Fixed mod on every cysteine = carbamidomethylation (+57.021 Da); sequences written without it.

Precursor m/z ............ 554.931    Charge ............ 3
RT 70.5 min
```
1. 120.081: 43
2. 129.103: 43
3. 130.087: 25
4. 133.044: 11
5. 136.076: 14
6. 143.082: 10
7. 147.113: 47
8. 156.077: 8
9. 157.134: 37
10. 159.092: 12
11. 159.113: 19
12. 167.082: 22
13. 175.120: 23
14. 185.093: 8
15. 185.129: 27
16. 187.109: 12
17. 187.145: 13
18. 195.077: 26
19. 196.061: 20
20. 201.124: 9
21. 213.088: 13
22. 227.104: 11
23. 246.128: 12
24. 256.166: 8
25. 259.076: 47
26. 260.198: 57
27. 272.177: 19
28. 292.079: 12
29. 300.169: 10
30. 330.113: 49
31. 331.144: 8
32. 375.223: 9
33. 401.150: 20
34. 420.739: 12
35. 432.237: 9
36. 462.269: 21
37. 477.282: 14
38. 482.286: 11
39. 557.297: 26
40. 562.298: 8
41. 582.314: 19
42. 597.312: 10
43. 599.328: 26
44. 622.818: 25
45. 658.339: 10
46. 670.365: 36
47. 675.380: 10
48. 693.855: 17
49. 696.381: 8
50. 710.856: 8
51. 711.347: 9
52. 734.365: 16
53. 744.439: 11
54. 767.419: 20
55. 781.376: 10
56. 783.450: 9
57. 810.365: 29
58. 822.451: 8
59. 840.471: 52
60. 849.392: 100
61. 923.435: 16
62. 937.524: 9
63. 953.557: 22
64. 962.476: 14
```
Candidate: EM[+15.9949]AAMCLGLAHSLSR
Estimated confidence: 99%
PTMs: oxidation on M2 | Chemical formula: C67H115N21O22S3 | Theoretical neutral mass: 1661.7688 Da | Share of listed intensity explained: 35% | Backbone bonds with an ion: 11 of 14 | Source protein: Nucleolar protein 58 (NOP58, Q9Y2X3) | Residues whose order the peaks leave open: E1-M2, S12-S14
Identified fragments:
- 175.12: y1
- 462.27: y4
- 599.33: y5
- 300.17: y5²⁺
- 670.37: y6
- 783.45: y7
- 840.47: y8
- 420.74: y8²⁺
- 953.56: y9
- 477.28: y9²⁺
- 557.30: y10²⁺
- 622.82: y11²⁺
- 658.34: y12²⁺
- 693.86: y13²⁺
- 213.09: b2-CH4SO
- 259.08: b2-H2O
- 330.11: b3-H2O
- 401.15: b4-H2O
- 331.14: int CLG
- 133.04: immonium C(cam)

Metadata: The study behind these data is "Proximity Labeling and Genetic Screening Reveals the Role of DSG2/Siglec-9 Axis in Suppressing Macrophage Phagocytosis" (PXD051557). Sampled organism(s): Homo sapiens. Recorded for this sample: strain: A375 melanoma cell line; material: cells; extract: streptavidin enrichment of biotinylated proteins. Protein digestion was performed with trypsin. Acquisition: HCD on Q Exactive.